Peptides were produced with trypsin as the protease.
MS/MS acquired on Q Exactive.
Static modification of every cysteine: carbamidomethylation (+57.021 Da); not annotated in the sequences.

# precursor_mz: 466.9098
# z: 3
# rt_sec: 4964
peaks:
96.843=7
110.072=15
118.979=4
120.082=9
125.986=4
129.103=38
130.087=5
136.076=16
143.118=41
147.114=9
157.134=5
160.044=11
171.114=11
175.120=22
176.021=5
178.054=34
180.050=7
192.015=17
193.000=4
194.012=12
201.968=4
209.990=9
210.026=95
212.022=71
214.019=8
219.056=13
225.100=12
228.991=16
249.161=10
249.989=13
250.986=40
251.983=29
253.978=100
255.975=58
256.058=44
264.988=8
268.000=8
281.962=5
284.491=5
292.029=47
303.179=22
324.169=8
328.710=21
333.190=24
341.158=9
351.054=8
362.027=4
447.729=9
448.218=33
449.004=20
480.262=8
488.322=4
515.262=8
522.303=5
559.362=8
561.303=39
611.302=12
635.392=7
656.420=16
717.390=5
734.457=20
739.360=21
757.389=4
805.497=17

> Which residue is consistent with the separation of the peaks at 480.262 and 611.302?
Observed difference: 131.040. Matching residue: methionine (M). Residue mass: 131.040.

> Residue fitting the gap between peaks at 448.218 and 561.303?
Gap of 113.085 observed, consistent with residue mass 113.084 for leucine or isoleucine (L/I).

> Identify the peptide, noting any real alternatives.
{"SHVVGMAGVLDSAR": 0.99}

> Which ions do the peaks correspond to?
561.303: y5
448.218: y4
333.190: y3
175.120: y1
739.360: b8
110.072: immonium H
611.302: b6
225.100: b2
324.169: b3
480.262: b5
717.390: y7

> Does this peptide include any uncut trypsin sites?
None.

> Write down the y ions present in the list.
y1, y3, y4, y5 and y7.

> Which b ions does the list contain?
b2, b3, b5, b6 and b8.

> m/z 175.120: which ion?
m/z 175.120 is identified as y1, representing the last residue (R), charge 1+.